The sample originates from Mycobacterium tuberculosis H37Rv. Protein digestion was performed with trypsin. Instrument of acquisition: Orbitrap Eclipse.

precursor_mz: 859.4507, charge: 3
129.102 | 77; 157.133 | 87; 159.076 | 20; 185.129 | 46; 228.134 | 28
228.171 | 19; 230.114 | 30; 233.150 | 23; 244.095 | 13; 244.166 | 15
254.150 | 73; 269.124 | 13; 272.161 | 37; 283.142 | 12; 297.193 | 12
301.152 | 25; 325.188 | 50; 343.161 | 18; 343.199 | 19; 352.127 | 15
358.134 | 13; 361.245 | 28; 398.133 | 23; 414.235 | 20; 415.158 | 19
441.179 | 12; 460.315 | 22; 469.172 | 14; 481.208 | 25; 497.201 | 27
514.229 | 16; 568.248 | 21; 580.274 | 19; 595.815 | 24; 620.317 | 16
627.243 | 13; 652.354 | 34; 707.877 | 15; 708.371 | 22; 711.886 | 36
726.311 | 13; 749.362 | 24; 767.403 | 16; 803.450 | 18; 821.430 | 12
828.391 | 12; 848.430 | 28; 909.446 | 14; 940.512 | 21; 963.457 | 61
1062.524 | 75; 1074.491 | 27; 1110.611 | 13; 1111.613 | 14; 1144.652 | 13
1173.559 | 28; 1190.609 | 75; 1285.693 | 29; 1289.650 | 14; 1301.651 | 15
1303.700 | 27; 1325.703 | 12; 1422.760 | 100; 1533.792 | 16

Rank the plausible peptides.
ALSAAGNGDAVVQPSGAGIHEVDVKIT
Reliability: 0.99

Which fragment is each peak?
233.150 = y2; 361.245 = y3; 460.315 = y4; 803.450 = y7; 940.512 = y8; 1110.611 = y10; 1325.703 = y13; 1422.760 = y14; 711.886 = y14++; 185.129 = b2; 272.161 = b3; 343.199 = b4; 414.235 = b5; 828.391 = b10; 1533.792 = y15-NH3; 767.403 = y15-NH3++; 254.150 = b3-H2O; 325.188 = b4-H2O; 909.446 = b11-H2O; 157.133 = a2; 244.166 = a3; 230.114 = int. SAA; 244.095 = int. GDA; 343.161 = int. GDAV; 358.134 = int. NGDA; 481.208 = int. HEVD; 1111.613 = y10 13C